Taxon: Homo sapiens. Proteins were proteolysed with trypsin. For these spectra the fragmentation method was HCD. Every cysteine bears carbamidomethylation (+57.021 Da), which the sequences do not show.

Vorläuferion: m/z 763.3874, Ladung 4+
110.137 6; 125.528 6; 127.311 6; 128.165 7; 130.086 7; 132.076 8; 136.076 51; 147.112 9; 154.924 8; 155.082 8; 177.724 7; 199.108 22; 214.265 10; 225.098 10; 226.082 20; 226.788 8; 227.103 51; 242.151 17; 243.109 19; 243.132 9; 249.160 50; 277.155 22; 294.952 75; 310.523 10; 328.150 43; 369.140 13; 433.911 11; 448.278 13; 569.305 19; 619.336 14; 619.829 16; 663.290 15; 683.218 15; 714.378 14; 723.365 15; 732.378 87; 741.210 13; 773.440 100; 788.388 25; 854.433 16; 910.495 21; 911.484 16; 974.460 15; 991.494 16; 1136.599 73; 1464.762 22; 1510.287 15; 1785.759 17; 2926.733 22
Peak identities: {"y1": 147.112, "y4": 448.278, "y7": 773.440, "y8": 910.495, "y10": 1136.599, "y11 2+": 619.336, "y13 2+": 732.378, "b2": 277.155, "b5": 663.290, "y1-NH3": 130.086, "y13-H2O 2+": 723.365, "b8-NH3": 974.460, "a2": 249.160, "TP internal": 199.108, "PE internal": 227.103, "QL internal": 242.151, "QN internal": 243.109, "LE internal": 243.132, "PET internal": 328.150, "immonium Y": 136.076}
Rank 1: YLEEQLTNLIQNQPETPEHPEVTSLK
Probability: 90%
Modified residues: none
Elemental formula: C134H212N34O47
Theoretical neutral mass: 3049.5244 Da
Organism: Homo sapiens